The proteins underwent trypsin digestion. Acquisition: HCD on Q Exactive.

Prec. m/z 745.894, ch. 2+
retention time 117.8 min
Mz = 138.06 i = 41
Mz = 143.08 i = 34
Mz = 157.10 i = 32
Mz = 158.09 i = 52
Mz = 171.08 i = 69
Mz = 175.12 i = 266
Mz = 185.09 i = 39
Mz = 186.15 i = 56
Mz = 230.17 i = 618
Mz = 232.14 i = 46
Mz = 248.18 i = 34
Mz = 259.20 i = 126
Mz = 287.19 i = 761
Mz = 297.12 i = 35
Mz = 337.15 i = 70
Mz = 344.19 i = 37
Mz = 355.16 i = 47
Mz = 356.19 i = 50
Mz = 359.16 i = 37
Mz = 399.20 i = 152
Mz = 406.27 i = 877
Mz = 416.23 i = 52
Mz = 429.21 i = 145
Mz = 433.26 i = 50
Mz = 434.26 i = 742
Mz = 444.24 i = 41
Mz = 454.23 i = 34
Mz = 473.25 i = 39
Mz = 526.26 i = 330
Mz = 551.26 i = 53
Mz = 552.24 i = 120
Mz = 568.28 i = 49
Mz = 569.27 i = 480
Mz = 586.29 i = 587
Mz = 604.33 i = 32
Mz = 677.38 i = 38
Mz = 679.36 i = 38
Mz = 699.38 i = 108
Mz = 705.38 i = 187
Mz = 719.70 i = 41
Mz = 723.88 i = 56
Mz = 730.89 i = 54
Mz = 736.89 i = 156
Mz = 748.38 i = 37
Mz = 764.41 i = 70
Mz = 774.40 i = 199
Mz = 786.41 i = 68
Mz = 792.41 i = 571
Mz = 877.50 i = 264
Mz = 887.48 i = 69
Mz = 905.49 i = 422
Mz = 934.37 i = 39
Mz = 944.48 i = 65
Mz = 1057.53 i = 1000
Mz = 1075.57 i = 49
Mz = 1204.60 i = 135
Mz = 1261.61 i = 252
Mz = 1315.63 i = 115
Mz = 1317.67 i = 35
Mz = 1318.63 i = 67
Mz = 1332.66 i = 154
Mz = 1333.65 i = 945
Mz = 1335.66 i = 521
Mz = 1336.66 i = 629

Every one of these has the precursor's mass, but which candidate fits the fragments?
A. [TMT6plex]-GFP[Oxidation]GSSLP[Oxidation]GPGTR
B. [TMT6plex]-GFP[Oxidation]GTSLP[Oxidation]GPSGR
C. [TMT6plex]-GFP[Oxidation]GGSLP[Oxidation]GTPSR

B.

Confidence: 90%
Identified fragments: 175.12 y1 +R, 232.14 y2 +G, 416.23 y4 +PS, 473.25 y5 +G, 586.29 y6 +P[Oxidation], 699.38 y7 +L, 786.41 y8 +S, 944.48 y10 +GT, 1057.53 y11 +P[Oxidation], 1204.60 y12 +F, 287.19 b1 +[TMT6plex]-G, 434.26 b2 +F, 604.33 b4 +P[Oxidation]G, 705.38 b5 +T, 792.41 b6 +S, 905.49 b7 +L, 1075.57 b9 +P[Oxidation]G, 158.09 y1-NH3, 399.20 y4-NH3, 568.28 y6-H2O, 569.27 y6-NH3, 774.40 b6-H2O, 887.48 b7-H2O, 259.20 a1, 406.27 a2, 677.38 a5, 764.41 a6, 877.50 a7, 736.89 precursor-H2O 2+, 143.08 P[Oxidation]G-CO internal, 157.10 PS-CO internal, 171.08 P[Oxidation]G internal, 185.09 PS internal, 355.16 P[Oxidation]GPS internal, 359.16 P[Oxidation]GTS internal, 230.17 intact tag